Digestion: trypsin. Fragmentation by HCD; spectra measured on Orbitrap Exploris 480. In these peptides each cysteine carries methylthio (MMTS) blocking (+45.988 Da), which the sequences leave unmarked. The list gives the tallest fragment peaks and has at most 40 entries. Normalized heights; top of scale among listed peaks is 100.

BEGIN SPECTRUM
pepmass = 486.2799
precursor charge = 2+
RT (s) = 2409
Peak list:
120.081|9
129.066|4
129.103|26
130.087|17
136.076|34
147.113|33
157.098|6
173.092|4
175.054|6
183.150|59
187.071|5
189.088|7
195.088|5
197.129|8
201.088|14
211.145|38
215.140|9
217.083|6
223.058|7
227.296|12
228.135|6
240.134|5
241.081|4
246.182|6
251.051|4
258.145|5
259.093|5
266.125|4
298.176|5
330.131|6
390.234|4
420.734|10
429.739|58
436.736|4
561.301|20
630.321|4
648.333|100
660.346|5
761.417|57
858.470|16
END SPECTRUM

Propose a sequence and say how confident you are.
LPLSGGGSGVK
Est. probability: 99%
Close rivals: none

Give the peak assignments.
y_1-H2O 129.10 | y_1-NH3 130.09 | y_1 147.11 | internal GV 157.10 | a_2 183.15 | b_2 211.15 | internal LSG-H2O 240.13 | y_2 246.18 | internal LSG 258.15 | internal PLS 298.18 | y_4 390.23 | y_10-H2O++ 420.73 | y_10++ 429.74 | y_7 561.30 | y_8-H2O 630.32 | y_8 648.33 | y_9 761.42 | y_10 858.47

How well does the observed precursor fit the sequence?
The calculated value is m/z 486.2796, and the resulting error is +0.5 ppm.

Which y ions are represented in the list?
y1, y2, y4, y7, y8, y9 and y10.

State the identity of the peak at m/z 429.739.
Assignment for m/z 429.739: y_10++, i.e. the last 10 residues (PLSGGGSGVK), charge 2+.